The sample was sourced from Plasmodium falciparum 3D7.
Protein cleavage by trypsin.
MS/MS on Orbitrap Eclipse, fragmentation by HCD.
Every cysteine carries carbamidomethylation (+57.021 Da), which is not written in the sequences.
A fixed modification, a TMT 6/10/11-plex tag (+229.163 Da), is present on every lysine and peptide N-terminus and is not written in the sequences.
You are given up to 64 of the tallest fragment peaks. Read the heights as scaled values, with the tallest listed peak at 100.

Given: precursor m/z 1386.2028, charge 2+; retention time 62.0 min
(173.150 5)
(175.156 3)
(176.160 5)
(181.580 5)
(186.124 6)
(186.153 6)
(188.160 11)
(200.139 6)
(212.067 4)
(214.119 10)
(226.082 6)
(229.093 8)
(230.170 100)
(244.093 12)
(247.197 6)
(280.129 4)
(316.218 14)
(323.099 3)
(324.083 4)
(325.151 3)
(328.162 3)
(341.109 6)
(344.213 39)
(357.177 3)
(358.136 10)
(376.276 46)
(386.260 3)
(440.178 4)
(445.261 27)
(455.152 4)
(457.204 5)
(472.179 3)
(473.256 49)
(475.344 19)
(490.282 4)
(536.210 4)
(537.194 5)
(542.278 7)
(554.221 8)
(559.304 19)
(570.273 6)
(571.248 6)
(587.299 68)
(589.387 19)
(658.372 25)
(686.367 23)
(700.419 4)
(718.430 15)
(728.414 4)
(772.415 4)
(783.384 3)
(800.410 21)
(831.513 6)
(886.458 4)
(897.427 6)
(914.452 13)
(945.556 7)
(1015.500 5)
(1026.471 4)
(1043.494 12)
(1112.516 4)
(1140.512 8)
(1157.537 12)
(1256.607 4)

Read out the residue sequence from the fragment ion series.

At charge 2+, a precursor m/z of 1386.2028 gives a neutral mass of 2770.391 Da.

y ladder, starting at 19.018 for water plus a proton, read from the C-terminus:
y1 376.276: +357.258 = K(+229.16)
y2 475.344: +99.068 = V
y3 589.387: +114.043 = N
y4 718.430: +129.043 = E
y5 831.513: +113.083 = L/I
y6 945.556: +114.043 = N
Intact peptide (MH+) less the final y ion: 1825.84 = a stretch of undetermined residues

b series from the N-terminal end, starting value H+ (1.007):
b1 344.213: +343.206 = N with the terminal +229.16
b2 473.256: +129.043 = E
b3 587.299: +114.043 = N
b4 686.367: +99.068 = V
b5 800.410: +114.043 = N
b6 914.452: +114.042 = N
b7 1043.494: +129.042 = E
b8 1157.537: +114.043 = N
b9 1256.607: +99.070 = V

The complement of y 945.556 lies 570.24 from b 1256.607: a stretch of undetermined residues

That gives NENVNNENV[570.24]NLENVK; these steps do not settle the rest. I and L are not distinguished.

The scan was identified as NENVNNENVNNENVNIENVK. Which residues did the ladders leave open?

NNENV weighs 570.240, for the gap of 570.24.
Total: 2770.389 Da calculated, 2770.391 Da from the precursor.

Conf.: near certain, 99%
Fragment assignments:
m/z 376.28: y(1)
m/z 475.34: y(2)
m/z 589.39: y(3)
m/z 718.43: y(4)
m/z 831.51: y(5)
m/z 945.56: y(6)
m/z 344.21: b(1)
m/z 473.26: b(2)
m/z 587.30: b(3)
m/z 686.37: b(4)
m/z 800.41: b(5)
m/z 914.45: b(6)
m/z 1043.49: b(7)
m/z 1157.54: b(8)
m/z 1256.61: b(9)
m/z 700.42: y(4)-H2O
m/z 570.27: b(3)-NH3
m/z 783.38: b(5)-NH3
m/z 897.43: b(6)-NH3
m/z 1026.47: b(7)-NH3
m/z 1140.51: b(8)-NH3
m/z 316.22: a(1)
m/z 445.26: a(2)
m/z 559.30: a(3)
m/z 658.37: a(4)
m/z 772.42: a(5)
m/z 886.46: a(6)
m/z 1015.50: a(7)
m/z 186.12: NV-CO internal
m/z 214.12: NV internal
m/z 226.08: EN-H2O internal
m/z 229.09: NN internal
m/z 244.09: EN internal
m/z 328.16: NVN internal
m/z 357.18: NIE internal
m/z 358.14: NNE internal
m/z 457.20: ENVN internal
m/z 472.18: NNEN internal
m/z 230.17: intact tag